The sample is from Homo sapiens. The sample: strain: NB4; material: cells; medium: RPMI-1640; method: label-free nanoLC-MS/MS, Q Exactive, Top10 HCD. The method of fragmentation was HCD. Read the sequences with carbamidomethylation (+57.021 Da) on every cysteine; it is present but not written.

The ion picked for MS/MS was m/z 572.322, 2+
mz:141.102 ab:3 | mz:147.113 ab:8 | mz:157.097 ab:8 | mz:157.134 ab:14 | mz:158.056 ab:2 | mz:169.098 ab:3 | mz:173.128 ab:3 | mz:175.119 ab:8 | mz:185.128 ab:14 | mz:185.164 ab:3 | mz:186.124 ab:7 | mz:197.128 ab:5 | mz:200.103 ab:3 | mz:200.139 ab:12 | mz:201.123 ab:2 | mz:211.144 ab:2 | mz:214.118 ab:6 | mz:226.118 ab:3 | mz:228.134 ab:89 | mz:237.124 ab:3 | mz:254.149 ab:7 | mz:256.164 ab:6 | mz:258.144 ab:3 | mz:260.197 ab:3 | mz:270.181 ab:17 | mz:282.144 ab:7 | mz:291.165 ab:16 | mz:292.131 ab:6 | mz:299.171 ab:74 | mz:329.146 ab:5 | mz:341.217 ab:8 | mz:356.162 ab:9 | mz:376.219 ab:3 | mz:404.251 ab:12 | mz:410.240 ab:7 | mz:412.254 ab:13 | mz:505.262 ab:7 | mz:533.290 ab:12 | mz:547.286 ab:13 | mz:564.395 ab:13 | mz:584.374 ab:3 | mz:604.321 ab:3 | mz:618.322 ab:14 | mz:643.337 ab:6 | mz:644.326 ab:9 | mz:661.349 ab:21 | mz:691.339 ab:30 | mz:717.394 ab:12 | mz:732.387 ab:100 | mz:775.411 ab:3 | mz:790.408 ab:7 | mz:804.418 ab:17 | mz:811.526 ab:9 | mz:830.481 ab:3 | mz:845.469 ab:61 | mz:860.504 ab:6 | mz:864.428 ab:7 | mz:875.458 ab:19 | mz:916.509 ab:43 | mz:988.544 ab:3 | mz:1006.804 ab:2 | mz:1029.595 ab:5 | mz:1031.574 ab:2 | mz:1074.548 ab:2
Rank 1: [+43.0058]-ALAIAQELGSK
Est. probability: 99%
Modifications: carbamylation on the N-terminus
Molecular formula: C49H86N14O17
Theoretical neutral mass: 1142.6295 Da
Organism: Homo sapiens
Neutral mass: 1142.629 Da
Peak annotations:
mz:141.102 ab:3 [?] | mz:147.113 ab:8 [y1] | mz:157.097 ab:8 [?] | mz:157.134 ab:14 [int. LA-CO] | mz:158.056 ab:2 [?] | mz:169.098 ab:3 [?] | mz:173.128 ab:3 [?] | mz:175.119 ab:8 [?] | mz:185.128 ab:14 [int. LA] | mz:185.164 ab:3 [?] | mz:186.124 ab:7 [?] | mz:197.128 ab:5 [?] | mz:200.103 ab:3 [int. AQ] | mz:200.139 ab:12 [a2] | mz:201.123 ab:2 [?] | mz:211.144 ab:2 [?] | mz:214.118 ab:6 [?] | mz:226.118 ab:3 [?] | mz:228.134 ab:89 [b2] | mz:237.124 ab:3 [?] | mz:254.149 ab:7 [?] | mz:256.164 ab:6 [int. AIA] | mz:258.144 ab:3 [y5-H2O(2+)] | mz:260.197 ab:3 [?] | mz:270.181 ab:17 [?] | mz:282.144 ab:7 [?] | mz:291.165 ab:16 [y3] | mz:292.131 ab:6 [?] | mz:299.171 ab:74 [b3] | mz:329.146 ab:5 [int. AQE] | mz:341.217 ab:8 [?] | mz:356.162 ab:9 [?] | mz:376.219 ab:3 [?] | mz:404.251 ab:12 [y4] | mz:410.240 ab:7 [?] | mz:412.254 ab:13 [b4] | mz:505.262 ab:7 [?] | mz:533.290 ab:12 [y5] | mz:547.286 ab:13 [?] | mz:564.395 ab:13 [?] | mz:584.374 ab:3 [?] | mz:604.321 ab:3 [?] | mz:618.322 ab:14 [?] | mz:643.337 ab:6 [y6-H2O] | mz:644.326 ab:9 [y6-NH3] | mz:661.349 ab:21 [y6] | mz:691.339 ab:30 [?] | mz:717.394 ab:12 [?] | mz:732.387 ab:100 [y7] | mz:775.411 ab:3 [?] | mz:790.408 ab:7 [?] | mz:804.418 ab:17 [?] | mz:811.526 ab:9 [?] | mz:830.481 ab:3 [?] | mz:845.469 ab:61 [y8] | mz:860.504 ab:6 [?] | mz:864.428 ab:7 [?] | mz:875.458 ab:19 [?] | mz:916.509 ab:43 [y9] | mz:988.544 ab:3 [?] | mz:1006.804 ab:2 [?] | mz:1029.595 ab:5 [y10] | mz:1031.574 ab:2 [?] | mz:1074.548 ab:2 [?]